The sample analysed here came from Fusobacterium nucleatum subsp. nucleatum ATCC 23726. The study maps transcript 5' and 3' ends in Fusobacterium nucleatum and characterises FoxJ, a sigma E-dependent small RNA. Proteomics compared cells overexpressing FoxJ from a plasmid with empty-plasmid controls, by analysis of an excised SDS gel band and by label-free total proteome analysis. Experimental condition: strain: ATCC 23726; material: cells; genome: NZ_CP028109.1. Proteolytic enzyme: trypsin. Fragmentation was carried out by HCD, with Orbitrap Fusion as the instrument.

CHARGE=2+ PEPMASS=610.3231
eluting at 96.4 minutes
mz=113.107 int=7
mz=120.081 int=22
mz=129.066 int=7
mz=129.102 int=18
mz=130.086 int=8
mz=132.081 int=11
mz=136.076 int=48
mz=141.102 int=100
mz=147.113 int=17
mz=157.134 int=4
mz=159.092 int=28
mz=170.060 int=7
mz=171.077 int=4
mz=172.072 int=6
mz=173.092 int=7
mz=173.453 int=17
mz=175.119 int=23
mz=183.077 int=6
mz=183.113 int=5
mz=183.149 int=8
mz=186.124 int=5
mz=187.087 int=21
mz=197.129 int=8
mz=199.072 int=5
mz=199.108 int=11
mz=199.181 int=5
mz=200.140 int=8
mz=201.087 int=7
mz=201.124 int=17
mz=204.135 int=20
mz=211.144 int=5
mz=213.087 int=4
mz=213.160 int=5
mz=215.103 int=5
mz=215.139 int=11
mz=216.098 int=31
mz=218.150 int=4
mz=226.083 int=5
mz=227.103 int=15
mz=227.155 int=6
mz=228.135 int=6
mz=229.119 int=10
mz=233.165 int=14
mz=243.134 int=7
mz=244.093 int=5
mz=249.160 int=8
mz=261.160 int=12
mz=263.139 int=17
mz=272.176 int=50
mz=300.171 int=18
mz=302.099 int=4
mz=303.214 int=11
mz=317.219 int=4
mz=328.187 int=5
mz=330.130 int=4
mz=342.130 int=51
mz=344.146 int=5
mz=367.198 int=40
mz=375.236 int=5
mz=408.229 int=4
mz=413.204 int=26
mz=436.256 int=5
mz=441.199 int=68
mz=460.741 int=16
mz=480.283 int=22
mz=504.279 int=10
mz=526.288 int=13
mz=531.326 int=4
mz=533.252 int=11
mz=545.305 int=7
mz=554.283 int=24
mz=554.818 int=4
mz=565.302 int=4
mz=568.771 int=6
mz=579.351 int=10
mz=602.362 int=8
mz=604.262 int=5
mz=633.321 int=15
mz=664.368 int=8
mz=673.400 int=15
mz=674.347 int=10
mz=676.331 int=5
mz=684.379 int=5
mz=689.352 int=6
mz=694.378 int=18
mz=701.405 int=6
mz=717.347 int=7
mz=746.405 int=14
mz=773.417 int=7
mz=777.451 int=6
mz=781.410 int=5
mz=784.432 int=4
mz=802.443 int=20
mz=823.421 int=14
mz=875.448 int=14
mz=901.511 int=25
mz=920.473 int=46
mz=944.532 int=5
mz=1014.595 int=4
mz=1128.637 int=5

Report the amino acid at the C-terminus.
K, lysine.

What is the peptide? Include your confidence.
IWPEDVIYGK 0.99

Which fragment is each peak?
- 441.199: int(PEDV)
- 342.130: int(PED)
- 272.176: a(2)
- 136.076: imm. Y
- 920.473: y(8)
- 367.198: y(3)
- 159.092: imm. W
- 554.283: int(PEDVI)
- 480.283: y(4)
- 204.135: y(2)
- 129.102: y(1)-H2O
- 694.378: y(6)
- 300.171: b(2)
- 147.113: y(1)
- 460.741: y(8)++
- 823.421: y(7)
- 579.351: y(5)
- 130.086: y(1)-NH3
- 717.347: int(PEDVIY)
- 328.187: int(DVI)
- 344.146: int(EDV)
- 186.124: y(2)-H2O